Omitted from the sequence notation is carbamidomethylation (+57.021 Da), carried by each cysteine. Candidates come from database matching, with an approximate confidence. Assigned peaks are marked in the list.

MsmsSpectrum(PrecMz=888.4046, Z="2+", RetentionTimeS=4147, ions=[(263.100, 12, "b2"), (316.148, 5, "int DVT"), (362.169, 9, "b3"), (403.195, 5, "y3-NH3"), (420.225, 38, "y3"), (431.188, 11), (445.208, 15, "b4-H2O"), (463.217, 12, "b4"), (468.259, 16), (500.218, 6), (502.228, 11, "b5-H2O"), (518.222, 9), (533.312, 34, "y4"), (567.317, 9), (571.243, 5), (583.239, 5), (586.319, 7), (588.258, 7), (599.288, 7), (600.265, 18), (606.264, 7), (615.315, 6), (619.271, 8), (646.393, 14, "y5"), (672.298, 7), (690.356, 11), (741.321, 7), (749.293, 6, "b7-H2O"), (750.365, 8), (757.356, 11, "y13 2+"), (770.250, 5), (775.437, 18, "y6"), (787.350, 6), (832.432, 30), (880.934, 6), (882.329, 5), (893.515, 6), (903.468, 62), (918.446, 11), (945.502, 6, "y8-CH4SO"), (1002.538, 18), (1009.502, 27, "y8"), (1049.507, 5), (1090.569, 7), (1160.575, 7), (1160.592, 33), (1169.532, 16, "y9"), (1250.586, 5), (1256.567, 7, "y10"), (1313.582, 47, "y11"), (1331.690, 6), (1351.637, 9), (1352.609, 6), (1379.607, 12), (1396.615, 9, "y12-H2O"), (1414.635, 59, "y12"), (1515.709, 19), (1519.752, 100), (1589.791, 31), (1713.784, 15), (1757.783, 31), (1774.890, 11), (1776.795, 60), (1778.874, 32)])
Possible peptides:
- FDVTGSCSM[Oxidation]ELLCIK [99%]
Calculated monoisotopic mass: 1774.7940 Da
Matched intensity: 34%
Neutral mass: 1774.795 Da

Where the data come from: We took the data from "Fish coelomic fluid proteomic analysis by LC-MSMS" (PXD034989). Peptides were generated by digestion with trypsin. Spectra were acquired on timsTOF Pro.